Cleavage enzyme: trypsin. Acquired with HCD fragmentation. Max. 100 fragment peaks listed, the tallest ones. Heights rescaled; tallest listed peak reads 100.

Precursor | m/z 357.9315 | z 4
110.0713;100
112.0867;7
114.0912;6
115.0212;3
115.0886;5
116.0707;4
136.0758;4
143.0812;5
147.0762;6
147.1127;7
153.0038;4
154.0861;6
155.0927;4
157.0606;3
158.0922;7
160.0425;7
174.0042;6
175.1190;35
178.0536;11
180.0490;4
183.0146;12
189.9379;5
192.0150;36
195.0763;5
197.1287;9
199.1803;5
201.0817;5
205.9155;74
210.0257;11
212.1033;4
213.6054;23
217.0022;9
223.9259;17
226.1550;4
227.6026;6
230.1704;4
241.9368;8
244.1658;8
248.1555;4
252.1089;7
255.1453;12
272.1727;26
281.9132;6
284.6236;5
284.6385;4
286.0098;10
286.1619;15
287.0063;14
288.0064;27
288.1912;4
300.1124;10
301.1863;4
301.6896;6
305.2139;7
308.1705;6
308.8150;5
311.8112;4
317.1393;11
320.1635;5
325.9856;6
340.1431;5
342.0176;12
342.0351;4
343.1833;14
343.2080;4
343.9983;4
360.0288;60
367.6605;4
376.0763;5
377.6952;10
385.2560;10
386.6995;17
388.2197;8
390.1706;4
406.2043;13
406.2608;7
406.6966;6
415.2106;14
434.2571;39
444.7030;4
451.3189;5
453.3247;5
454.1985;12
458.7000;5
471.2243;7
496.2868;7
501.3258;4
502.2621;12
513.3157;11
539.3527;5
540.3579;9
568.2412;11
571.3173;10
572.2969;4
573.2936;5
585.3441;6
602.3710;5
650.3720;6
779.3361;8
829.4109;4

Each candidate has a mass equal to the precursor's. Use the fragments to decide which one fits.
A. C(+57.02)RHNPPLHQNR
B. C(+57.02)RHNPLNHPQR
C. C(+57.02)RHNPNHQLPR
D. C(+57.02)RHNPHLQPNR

The answer is C.

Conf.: secure
Fragment annotation: 175.1190 y1 +R, 272.1727 y2 +P, 385.2560 y3 +L, 513.3157 y4 +Q, 650.3720 y5 +H, 317.1393 b2 +C(+57.02)R, 454.1985 b3 +H, 227.6026 b3^2, 568.2412 b4 +N, 284.6236 b4^2, 779.3361 b6 +PN, 390.1706 b6^2, 458.7000 b7^2 +H, 158.0922 y1-17, 255.1453 y2-17, 496.2868 y4-17, 300.1124 b2-17, 110.0713 H immonium, 112.0867 R-17 immonium